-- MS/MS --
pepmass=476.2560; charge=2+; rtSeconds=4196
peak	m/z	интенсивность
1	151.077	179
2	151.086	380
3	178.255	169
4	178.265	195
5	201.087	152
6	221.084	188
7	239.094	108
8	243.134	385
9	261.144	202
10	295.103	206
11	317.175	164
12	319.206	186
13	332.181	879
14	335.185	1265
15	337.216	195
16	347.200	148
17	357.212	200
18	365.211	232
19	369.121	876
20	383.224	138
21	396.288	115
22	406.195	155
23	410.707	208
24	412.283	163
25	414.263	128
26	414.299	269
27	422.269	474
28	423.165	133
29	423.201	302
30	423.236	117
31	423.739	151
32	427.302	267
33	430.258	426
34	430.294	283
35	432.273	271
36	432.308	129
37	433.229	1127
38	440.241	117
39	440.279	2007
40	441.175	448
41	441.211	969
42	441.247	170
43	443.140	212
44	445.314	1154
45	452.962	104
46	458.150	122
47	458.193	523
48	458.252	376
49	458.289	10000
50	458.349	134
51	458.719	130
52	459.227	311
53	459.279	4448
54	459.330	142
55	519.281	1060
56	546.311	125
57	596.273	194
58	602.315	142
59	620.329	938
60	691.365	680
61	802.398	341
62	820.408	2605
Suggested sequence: LEYLTAEI (confidence 0.99)
Modified residues: none; Elemental formula: C44H70N8O15; Monoisotopic mass: 950.4961 Da; Intensity explained: 22%; Bonds covered: 6 of 7; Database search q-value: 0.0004; Neutral mass: 950.497 Da; Stretches of unproven order: L1-E2
Fragment ions: 261.144 (y2); 332.181 (y3); 433.229 (y4); 546.311 (y5); 243.134 (b2); 406.195 (b3); 519.281 (b4); 620.329 (b5); 691.365 (b6); 820.408 (b7); 602.315 (b5-18); 802.398 (b7-18)

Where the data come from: The sample was obtained from Homo sapiens. Recorded for this sample: material: brain tumor tissue; clinical group: medulloblastoma; extract: HLA class I immunoprecipitation (W6/32). No protease digestion was performed before the peptides were measured. Which instrument and fragmentation? Orbitrap Fusion Lumos and CID.